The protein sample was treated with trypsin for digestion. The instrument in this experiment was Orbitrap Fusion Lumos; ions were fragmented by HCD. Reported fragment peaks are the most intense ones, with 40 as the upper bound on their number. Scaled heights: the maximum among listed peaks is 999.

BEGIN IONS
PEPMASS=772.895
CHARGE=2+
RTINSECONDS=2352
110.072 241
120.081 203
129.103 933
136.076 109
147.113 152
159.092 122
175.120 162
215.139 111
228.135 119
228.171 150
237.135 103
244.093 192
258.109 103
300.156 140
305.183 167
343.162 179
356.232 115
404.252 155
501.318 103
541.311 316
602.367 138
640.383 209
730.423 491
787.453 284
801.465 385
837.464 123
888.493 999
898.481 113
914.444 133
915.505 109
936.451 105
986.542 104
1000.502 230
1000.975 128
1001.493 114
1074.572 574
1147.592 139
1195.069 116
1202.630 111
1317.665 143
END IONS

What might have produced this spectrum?
GAVDQWSAGATGLGVR
Conf.: 0.99

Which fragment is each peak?
y1: 175.120
y5: 501.318
y6: 602.367
y8: 730.423
y9: 801.465
y10: 888.493
y11: 1074.572
y12: 1202.630
y13: 1317.665
b3: 228.135
b4: 343.162
internal-DQ: 244.093
Imm-W: 159.092

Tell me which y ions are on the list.
y1, y5, y6, y8, y9, y10, y11, y12 and y13.

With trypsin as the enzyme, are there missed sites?
None.

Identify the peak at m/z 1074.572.
The signal at m/z 1074.572 is annotated y11: the last 11 residues (WSAGATGLGVR), charge 1+.